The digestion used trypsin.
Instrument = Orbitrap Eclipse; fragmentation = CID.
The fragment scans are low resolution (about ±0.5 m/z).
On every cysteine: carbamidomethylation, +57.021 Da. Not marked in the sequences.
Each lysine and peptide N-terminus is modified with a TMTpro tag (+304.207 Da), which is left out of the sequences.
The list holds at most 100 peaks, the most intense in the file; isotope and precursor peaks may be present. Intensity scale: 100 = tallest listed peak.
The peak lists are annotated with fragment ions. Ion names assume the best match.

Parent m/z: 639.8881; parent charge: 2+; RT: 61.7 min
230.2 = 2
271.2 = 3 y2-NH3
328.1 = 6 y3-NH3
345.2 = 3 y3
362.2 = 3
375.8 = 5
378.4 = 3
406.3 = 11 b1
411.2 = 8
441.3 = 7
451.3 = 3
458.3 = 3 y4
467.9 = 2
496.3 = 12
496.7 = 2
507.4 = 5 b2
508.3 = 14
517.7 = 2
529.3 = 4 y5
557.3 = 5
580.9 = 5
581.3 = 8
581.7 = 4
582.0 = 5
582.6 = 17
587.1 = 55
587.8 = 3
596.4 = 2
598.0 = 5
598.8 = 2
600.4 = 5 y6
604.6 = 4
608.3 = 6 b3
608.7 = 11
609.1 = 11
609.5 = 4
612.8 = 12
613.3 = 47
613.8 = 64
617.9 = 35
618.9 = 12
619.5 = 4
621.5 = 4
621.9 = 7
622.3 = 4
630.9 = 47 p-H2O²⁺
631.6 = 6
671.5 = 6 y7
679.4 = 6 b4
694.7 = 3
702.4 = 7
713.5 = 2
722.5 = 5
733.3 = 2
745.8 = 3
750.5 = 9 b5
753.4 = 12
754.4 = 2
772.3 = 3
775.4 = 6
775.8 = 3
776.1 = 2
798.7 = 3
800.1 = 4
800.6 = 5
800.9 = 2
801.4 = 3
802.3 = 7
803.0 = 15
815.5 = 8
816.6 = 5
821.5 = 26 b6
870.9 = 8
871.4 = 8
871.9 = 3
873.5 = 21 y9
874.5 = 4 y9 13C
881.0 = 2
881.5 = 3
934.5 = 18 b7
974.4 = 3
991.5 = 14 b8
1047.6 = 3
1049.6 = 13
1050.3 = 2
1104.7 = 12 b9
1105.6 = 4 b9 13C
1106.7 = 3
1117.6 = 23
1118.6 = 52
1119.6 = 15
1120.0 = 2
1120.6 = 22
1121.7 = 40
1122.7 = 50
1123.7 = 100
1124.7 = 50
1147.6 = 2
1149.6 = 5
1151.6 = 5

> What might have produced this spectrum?
TTTAAALGLR 99%

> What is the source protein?
Arsenical pump-driving ATPase (KY5_4332c, A0A291QC27), residues 53 to 62.

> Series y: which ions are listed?
y3, y4, y5, y6, y7 and y9.

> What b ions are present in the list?
b1, b2, b3, b4, b5, b6, b7, b8 and b9.

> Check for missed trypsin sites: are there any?
Missed cleavages: none.